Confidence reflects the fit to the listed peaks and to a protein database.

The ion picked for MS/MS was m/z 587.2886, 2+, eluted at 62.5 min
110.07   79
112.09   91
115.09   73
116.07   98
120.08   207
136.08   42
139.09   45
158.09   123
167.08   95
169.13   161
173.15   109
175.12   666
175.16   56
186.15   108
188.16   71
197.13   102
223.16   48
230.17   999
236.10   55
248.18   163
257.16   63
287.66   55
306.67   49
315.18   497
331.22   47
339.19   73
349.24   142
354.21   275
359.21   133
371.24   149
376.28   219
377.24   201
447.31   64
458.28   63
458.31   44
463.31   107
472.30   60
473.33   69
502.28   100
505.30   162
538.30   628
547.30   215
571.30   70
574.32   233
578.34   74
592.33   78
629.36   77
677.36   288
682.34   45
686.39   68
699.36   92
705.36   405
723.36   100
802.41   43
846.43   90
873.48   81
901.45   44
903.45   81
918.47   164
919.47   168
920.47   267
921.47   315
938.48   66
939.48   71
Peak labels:
175.12,y1 +R
371.24,y3 +PV
502.28,y4 +M
377.24,b1 +(tmt)-F
505.30,b2 +Q
158.09,y1-NH3
257.16,y2-NH3
354.21,y3-NH3
571.30,y5-H3PO4
699.36,y6-H3PO4
574.32,b3-H3PO4
705.36,b4-H3PO4
802.41,b5-H3PO4
349.24,a1
538.30,prec-H3PO4²⁺
112.09,imm(R-NH3)
120.08,imm(F)
230.17,whole tag
Candidates, best first:
  (tmt)-FQS(ph)MPVR: confident
Mods: a TMT 6/10/11-plex tag on the N-terminus and phosphorylation on S3 | Bonds covered: 5 of 6 | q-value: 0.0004 | From protein: M-phase inducer phosphatase 2 (CDC25B, P30305) | Residues: 149-155 | Taxon: Homo sapiens | Precursor neutral mass: 1172.563 Da

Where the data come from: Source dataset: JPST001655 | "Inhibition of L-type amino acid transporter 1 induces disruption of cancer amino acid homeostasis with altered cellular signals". The origin of the sample is Homo sapiens. Recorded for this sample: material: biliary tract cancer cells; strain: KKU-100; time: 15 min; extract: Fe(III)-IMAC phosphopeptide enrichment. The protein sample was treated with trypsin for digestion. The data come from Q Exactive.